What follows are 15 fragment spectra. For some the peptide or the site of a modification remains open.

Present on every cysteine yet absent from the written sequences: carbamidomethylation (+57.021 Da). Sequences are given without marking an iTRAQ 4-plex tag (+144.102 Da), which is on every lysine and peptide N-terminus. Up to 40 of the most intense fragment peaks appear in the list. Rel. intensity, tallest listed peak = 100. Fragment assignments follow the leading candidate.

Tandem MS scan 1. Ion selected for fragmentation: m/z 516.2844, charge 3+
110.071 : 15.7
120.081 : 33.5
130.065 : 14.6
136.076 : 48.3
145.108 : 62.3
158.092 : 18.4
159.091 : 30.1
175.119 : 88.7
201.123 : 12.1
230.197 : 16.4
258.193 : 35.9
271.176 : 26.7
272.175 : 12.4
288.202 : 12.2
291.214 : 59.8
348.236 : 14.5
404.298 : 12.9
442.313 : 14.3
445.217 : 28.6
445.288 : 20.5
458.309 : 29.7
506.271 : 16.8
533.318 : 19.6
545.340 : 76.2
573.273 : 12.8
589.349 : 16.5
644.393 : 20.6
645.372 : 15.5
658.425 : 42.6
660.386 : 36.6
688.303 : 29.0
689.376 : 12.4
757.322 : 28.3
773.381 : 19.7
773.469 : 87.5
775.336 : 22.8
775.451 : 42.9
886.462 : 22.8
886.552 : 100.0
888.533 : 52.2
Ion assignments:
  175.119 y1+ +R
  288.202 y2+ +L
  458.309 y4+ +GI
  545.340 y5+ +S
  658.425 y6+ +I
  445.217 b3+ +AND
  573.273 b4+ +Q
  688.303 b5+ +D
  775.336 b6+ +S
  158.092 y1-NH3+
  271.176 y2-NH3+
  757.322 b6-H2O+
  145.108 whole tag
Best candidate: ANDQDSLISGILR isolated at M+1 0.99

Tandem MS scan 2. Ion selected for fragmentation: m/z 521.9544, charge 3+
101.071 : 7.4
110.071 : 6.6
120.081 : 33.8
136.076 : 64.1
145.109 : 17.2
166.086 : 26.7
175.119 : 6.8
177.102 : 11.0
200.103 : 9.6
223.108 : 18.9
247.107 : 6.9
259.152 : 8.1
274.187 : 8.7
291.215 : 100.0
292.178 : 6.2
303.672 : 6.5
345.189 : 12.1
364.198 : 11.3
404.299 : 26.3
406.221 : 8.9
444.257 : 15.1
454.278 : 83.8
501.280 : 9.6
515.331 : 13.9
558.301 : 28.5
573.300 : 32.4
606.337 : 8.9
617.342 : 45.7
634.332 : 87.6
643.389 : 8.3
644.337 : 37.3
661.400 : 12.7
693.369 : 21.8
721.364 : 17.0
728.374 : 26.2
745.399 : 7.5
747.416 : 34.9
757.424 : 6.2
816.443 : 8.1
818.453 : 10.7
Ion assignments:
  291.215 y1+ +K
  454.278 y2+ +Y
  617.342 y3+ +Y
  745.399 y4+ +Q
  816.443 y5+ +A
  292.178 b1+ +F
  406.221 b2+ +N
  634.332 b4+ +DI
  747.416 b5+ +L
  818.453 b6+ +A
  274.187 y1-NH3+
  728.374 y4-NH3+
  606.337 a4+
  200.103 internal AQ
  101.071 Q immonium
  120.081 F immonium
  136.076 Y immonium
  145.109 whole tag
Best candidate: FNDILAQYYK isolated at M+1 0.99

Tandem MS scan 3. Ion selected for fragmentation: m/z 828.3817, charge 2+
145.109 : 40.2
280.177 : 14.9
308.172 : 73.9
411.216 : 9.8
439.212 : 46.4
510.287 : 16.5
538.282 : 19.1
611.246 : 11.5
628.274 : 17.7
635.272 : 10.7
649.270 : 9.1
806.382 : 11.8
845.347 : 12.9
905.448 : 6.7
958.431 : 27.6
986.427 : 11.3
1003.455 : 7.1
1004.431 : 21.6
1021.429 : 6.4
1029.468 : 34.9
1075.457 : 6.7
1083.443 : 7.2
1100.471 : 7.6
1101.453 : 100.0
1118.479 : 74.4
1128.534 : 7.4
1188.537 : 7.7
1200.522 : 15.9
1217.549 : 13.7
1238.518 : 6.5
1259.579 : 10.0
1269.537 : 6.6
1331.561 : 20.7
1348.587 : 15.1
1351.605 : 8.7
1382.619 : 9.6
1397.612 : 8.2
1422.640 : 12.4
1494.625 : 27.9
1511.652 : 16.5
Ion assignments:
  1021.429 y8+
  1118.479 y9+ +P
  1217.549 y10+ +V
  1348.587 y11+ +M
  308.172 b1+ +Y
  439.212 b2+ +M
  538.282 b3+ +V
  1100.471 y9-H2O+
  1101.453 y9-NH3+
  1200.522 y10-NH3+
  1331.561 y11-NH3+
  280.177 a1+
  411.216 a2+
  510.287 a3+
  145.109 whole tag
Best candidate: YMVPTYESCLLN, carrying a sodium ion in place of a proton (+21.982 Da) at an undetermined site 0.40

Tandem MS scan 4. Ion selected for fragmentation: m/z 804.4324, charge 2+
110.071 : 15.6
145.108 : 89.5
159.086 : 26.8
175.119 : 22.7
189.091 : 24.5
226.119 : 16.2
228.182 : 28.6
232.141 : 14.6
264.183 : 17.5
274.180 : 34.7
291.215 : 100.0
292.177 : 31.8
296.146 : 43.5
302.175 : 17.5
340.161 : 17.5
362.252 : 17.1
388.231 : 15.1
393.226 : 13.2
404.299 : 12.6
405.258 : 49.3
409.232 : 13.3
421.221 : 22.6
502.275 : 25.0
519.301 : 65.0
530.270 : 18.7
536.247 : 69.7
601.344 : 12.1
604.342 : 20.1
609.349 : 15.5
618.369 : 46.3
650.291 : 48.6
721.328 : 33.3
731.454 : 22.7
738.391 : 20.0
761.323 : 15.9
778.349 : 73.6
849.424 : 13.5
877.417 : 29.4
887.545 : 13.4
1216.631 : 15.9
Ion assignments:
  291.215 y1+ +K
  405.258 y2+ +N
  519.301 y3+ +N
  618.369 y4+ +V
  731.454 y5+ +I
  887.545 y7+ +GV
  292.177 b1+ +F
  421.221 b2+ +E
  536.247 b3+ +D
  650.291 b4+ +N
  721.328 b5+ +A
  778.349 b6+ +G
  877.417 b7+ +V
  388.231 y2-NH3+
  502.275 y3-NH3+
  601.344 y4-NH3+
  761.323 b6-NH3+
  264.183 a1+
  393.226 a2+
  849.424 a7+
  145.108 whole tag
Best candidate: FEDNAGVIVNNK 0.99

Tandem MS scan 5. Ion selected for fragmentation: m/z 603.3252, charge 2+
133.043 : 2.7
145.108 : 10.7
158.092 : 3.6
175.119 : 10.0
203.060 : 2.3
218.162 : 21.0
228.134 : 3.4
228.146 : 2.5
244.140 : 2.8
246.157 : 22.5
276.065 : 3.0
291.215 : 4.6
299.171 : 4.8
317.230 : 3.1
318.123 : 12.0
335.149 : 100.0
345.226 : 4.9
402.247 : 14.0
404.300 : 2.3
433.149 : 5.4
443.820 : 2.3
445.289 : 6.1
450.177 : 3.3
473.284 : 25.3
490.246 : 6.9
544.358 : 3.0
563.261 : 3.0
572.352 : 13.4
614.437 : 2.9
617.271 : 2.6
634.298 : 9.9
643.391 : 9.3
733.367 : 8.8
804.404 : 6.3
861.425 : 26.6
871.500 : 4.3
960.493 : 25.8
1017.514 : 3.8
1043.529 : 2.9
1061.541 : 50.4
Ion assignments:
  175.119 y1+ +R
  335.149 y2+ +C
  450.177 y3+ +D
  563.261 y4+ +L
  634.298 y5+ +A
  733.367 y6+ +V
  804.404 y7+ +A
  861.425 y8+ +G
  960.493 y9+ +V
  246.157 b1+ +T
  345.226 b2+ +V
  402.247 b3+ +G
  473.284 b4+ +A
  572.352 b5+ +V
  643.391 b6+ +A
  871.500 b8+ +LD
  158.092 y1-NH3+
  318.123 y2-NH3+
  433.149 y3-NH3+
  617.271 y5-NH3+
  218.162 a1+
  317.230 a2+
  445.289 a4+
  544.358 a5+
  228.134 internal VGA
  276.065 internal DC
  299.171 internal GAVA
  133.043 C(cam) immonium
  145.108 whole tag
Best candidate: TVGAVALDCR 0.99

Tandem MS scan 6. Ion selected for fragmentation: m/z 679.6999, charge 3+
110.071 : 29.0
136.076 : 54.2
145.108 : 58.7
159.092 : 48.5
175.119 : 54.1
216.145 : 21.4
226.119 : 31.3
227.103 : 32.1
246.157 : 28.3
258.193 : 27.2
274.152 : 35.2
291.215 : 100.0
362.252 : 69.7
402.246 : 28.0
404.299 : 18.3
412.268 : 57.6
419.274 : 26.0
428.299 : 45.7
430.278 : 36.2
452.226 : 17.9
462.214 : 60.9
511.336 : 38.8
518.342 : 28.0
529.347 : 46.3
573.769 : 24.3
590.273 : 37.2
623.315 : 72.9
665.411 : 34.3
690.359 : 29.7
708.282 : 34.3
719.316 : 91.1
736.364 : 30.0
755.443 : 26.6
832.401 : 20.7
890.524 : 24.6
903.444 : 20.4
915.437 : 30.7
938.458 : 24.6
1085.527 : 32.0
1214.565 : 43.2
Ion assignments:
  291.215 y1+ +K
  419.274 y2+ +Q
  518.342 y3+ +V
  665.411 y4+ +F
  890.524 y6+ +PQ
  216.145 b1+ +A
  462.214 b3+ +MD
  590.273 b4+ +Q
  719.316 b5+ +E
  832.401 b6+ +I
  402.246 y2-NH3+
  915.437 b7-H2O+
  145.108 whole tag
Best candidate: AMDQEITVNPQFVQK isolated at M+1 0.98

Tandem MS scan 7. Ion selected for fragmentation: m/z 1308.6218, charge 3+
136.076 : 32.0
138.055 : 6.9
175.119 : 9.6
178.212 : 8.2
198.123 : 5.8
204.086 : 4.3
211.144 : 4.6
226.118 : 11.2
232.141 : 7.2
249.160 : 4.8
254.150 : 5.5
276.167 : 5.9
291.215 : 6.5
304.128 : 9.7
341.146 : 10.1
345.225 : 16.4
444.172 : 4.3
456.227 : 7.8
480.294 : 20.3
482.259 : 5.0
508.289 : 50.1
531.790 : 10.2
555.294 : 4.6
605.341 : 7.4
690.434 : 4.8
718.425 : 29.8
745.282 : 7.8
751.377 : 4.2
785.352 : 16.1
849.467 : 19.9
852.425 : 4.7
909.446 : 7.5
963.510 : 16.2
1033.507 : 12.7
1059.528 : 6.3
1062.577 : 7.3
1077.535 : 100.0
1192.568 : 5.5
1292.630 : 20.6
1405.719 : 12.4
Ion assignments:
  175.119 y1+ +R
  276.167 y2+ +T
  751.377 y6+
  852.425 y7+ +T
  909.446 y8+ +G
  1077.535 y10+ +PA
  1192.568 y11+ +D
  232.141 b1+ +S
  345.225 b2+ +L
  508.289 b3+ +Y
  605.341 b4+ +P
  718.425 b5+ +L
  849.467 b6+ +M
  963.510 b7+ +N
  1062.577 b8+ +V
  1292.630 b10+ +DD
  1405.719 b11+ +L
  1059.528 y10-H2O+
  480.294 a3+
  690.434 a5+
  198.123 internal PQ-CO
  211.144 internal PL
  226.118 internal PQ
  341.146 internal PQD
  444.172 internal NVDD
  456.227 internal PLMN
  555.294 internal PLMNV
  136.076 Y immonium
Best candidate: SLYPLMNVDDLYGTLYVPQDGTMDPAGTCTTLTR isolated at M+1 0.60; or SLYPLMNVDDLYGTLYVPQ[Deamidated]DGTMDPAGTCTTLTR 0.40

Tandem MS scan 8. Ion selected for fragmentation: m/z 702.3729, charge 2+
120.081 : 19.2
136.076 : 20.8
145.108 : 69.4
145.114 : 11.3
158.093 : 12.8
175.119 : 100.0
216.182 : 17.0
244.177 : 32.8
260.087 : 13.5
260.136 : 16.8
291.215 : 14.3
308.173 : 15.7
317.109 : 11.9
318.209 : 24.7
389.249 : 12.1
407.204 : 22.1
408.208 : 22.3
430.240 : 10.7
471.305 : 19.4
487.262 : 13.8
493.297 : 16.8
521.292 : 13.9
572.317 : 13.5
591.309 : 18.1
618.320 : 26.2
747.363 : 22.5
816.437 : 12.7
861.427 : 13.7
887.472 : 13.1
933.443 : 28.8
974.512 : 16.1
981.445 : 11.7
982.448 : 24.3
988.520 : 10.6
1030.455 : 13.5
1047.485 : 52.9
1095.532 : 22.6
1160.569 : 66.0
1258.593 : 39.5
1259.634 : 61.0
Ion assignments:
  175.119 y1+ +R
  618.320 y5+
  747.363 y6+ +E
  933.443 y7+ +W
  1047.485 y8+ +N
  1160.569 y9+ +I
  244.177 b1+ +V
  471.305 b3+ +IN
  158.093 y1-NH3+
  1030.455 y8-NH3+
  216.182 a1+
  145.108 whole tag
Best candidate: VINWENVTER 0.99

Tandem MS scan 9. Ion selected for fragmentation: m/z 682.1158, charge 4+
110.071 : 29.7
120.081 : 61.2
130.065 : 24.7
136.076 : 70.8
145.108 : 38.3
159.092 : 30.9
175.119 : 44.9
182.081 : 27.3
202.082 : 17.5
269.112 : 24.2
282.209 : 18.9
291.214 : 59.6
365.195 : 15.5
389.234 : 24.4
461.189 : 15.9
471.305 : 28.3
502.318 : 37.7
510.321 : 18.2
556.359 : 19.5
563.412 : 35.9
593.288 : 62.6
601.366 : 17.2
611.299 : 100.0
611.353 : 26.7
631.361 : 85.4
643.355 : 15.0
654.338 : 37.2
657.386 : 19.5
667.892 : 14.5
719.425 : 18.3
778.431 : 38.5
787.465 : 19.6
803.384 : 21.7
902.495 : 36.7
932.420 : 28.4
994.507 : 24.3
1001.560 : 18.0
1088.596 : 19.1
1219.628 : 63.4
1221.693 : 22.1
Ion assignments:
  291.214 y1+ +K
  563.412 y2+ +K
  282.209 y2++
  510.321 y6++
  1221.693 y8+ +SD
  611.353 y8++
  667.892 y9++ +I
  471.305 b3+ +LVN
  657.386 b4+ +W
  902.495 y14-H2O++
  159.092 W immonium
  145.108 whole tag
Best candidate: LVNWSCTLN[Deamidated]SAISDIEVDKK 0.80

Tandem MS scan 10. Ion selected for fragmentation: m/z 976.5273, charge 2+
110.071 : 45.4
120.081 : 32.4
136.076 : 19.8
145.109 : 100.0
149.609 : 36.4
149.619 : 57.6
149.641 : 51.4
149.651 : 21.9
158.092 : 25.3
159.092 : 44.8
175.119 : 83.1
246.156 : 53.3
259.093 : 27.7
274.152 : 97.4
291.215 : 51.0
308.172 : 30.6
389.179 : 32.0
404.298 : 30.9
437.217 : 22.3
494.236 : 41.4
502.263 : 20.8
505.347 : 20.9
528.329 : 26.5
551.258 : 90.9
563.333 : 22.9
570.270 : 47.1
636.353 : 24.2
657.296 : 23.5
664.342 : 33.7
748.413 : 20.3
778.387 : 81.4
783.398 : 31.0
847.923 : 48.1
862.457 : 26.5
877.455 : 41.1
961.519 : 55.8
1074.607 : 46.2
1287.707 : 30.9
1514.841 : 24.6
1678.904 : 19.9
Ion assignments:
  175.119 y1+ +R
  563.333 y5+
  748.413 y7+ +NA
  862.457 y8+ +N
  961.519 y9+ +V
  1074.607 y10+ +L
  1287.707 y12+ +NV
  1514.841 y15+ +GGL
  274.152 b1+ +E
  437.217 b2+ +Y
  494.236 b3+ +G
  551.258 b4+ +G
  664.342 b5+ +L
  778.387 b6+ +N
  877.455 b7+ +V
  158.092 y1-NH3+
  246.156 a1+
  120.081 F immonium
  136.076 Y immonium
  145.109 whole tag
Best candidate: EYGGLNVLVNNAGIAFR isolated at M+1 0.99

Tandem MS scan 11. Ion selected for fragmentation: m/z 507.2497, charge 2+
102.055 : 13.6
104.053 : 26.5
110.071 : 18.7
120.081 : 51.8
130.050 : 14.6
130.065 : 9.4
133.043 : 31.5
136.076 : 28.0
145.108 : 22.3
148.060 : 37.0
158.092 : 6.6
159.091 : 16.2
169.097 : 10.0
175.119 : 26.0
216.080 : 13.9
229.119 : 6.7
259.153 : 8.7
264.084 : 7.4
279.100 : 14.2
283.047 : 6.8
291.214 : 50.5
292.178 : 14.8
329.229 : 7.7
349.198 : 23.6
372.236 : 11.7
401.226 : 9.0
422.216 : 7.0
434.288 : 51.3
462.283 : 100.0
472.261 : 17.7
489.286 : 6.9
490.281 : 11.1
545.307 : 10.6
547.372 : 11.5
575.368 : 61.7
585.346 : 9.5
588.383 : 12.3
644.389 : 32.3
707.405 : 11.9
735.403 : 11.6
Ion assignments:
  148.060 y1+ +E
  279.100 y2+ +M
  292.178 b1+ +F
  349.198 b2+ +G
  462.283 b3+ +I
  575.368 b4+ +I
  735.403 b5+ +C
  130.050 y1-H2O+
  434.288 a3+
  547.372 a4+
  707.405 a5+
  102.055 E immonium
  104.053 M immonium
  120.081 F immonium
  133.043 C(cam) immonium
  145.108 whole tag
Best candidate: FGIICME 0.99

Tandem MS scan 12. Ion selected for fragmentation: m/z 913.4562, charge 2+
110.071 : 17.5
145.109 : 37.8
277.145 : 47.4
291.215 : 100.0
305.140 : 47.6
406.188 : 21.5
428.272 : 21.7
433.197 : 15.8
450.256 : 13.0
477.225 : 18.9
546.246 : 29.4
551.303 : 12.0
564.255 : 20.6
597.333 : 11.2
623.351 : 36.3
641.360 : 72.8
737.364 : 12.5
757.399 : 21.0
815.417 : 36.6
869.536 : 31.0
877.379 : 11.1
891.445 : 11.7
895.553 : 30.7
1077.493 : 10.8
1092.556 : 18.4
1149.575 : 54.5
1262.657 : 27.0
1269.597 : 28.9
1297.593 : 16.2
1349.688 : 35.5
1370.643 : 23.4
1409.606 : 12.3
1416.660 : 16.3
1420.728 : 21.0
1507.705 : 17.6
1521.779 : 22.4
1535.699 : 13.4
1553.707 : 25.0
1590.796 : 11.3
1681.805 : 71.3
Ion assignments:
  291.215 y1+ +K
  428.272 y2+ +H
  737.364 y5+ +GE[Cation:Na]T
  1092.556 y9+
  1149.575 y10+ +G
  1262.657 y11+ +L
  1349.688 y12+ +S
  1420.728 y13+ +A
  1521.779 y14+ +T
  305.140 b1+ +C
  406.188 b2+ +T
  477.225 b3+ +A
  564.255 b4+ +S
  1297.593 b12+
  1535.699 b14+ +TH
  546.246 b4-H2O+
  277.145 a1+
  1269.597 a12+
  1507.705 a14+
  110.071 H immonium
  145.109 whole tag
Best candidate: CTASLGGANLGETHK and a sodium ion in place of a proton (+21.982 Da), position not fixed by the fragments 0.90

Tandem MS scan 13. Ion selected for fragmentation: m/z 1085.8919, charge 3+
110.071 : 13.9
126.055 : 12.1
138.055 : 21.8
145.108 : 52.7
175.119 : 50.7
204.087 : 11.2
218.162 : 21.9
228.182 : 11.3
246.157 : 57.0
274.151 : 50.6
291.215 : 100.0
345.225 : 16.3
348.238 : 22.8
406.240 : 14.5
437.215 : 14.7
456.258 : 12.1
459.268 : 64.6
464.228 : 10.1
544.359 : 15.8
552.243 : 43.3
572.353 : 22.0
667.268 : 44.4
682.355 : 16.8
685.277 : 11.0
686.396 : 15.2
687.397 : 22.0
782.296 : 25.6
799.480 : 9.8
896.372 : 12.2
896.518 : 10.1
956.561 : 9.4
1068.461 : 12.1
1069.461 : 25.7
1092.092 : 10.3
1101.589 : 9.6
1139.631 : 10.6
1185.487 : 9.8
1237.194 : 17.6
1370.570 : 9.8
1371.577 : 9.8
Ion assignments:
  291.215 y1+ +K
  406.240 y2+ +D
  682.355 y4+ +FE
  1139.631 y7+ +ANK
  1237.194 y19++
  274.151 b1+ +E
  437.215 b2+ +Y
  552.243 b3+ +D
  667.268 b4+ +D
  782.296 b5+ +N[Deamidated]
  246.157 a1+
  110.071 H immonium
  145.108 whole tag
Best candidate: EYDDN[Deamidated]GEGITIFRPLHLANKFEDK isolated at M+1 0.90

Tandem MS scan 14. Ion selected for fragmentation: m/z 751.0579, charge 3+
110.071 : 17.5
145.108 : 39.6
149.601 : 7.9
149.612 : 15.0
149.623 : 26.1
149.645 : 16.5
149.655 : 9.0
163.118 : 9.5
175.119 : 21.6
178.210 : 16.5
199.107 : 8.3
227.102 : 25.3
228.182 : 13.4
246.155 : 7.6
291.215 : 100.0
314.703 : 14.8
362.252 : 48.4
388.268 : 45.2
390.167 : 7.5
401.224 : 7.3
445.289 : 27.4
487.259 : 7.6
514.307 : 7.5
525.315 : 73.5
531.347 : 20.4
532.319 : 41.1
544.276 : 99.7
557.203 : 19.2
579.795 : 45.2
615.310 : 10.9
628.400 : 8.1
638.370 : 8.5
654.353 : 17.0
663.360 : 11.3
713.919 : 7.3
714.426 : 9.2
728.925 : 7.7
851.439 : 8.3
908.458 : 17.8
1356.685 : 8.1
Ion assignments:
  291.215 y1+ +K
  388.268 y2+ +P
  445.289 y3+ +G
  532.319 y4+ +S
  663.360 y5+ +M
  851.439 y7+ +ST
  908.458 y8+ +G
  531.347 b2+ +KN
  628.400 b3+ +P
  314.703 b3++
  544.276 b7++
  579.795 b8++ +A
  615.310 b9++ +A
  514.307 y4-H2O+
  557.203 internal PPSCD
  145.108 whole tag
Best candidate: KNPPSCDAALGSTMSGPK isolated at M+1 0.99

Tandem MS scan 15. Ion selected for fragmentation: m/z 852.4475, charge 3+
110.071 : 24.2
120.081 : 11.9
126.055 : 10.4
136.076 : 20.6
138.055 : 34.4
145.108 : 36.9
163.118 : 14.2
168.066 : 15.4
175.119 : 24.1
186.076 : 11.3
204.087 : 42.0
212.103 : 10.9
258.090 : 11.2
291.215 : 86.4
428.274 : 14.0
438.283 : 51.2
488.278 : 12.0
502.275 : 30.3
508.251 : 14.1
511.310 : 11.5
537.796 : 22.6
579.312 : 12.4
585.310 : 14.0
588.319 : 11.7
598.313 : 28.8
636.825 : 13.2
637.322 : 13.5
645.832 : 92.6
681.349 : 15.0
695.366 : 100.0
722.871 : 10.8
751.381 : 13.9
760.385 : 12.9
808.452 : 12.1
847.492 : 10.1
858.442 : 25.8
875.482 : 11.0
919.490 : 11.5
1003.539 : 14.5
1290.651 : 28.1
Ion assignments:
  291.215 y1+ +K
  438.283 y2+ +F
  598.313 y3+ +C
  695.366 y4+ +P
  808.452 y5+ +L
  875.482 b7+
  1003.539 b8+ +Q
  502.275 b8++
  537.796 b9++ +A
  588.319 b10++ +T
  1290.651 b11+ +D
  645.832 b11++
  681.349 b12++ +A
  760.385 b14++ +TG
  919.490 y6-NH3+
  511.310 b4-NH3+
  579.312 b10-H2O++
  636.825 b11-H2O++
  637.322 b11-NH3++
  722.871 b13-H2O++
  751.381 b14-H2O++
  847.492 a7+
  258.090 internal PC
  120.081 F immonium
  136.076 Y immonium
  145.108 whole tag
Best candidate: GGIRPSYQATDATGVQLPCFK isolated at M+1 0.98

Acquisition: Species: Mus musculus. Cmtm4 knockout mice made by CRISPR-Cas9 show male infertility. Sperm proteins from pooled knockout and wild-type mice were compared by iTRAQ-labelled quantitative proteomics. Recorded for this sample: material: sperm; itraq mix: Cmtm4 knockout and wild type. The proteins had been digested by trypsin. Acquisition was done on Q Exactive.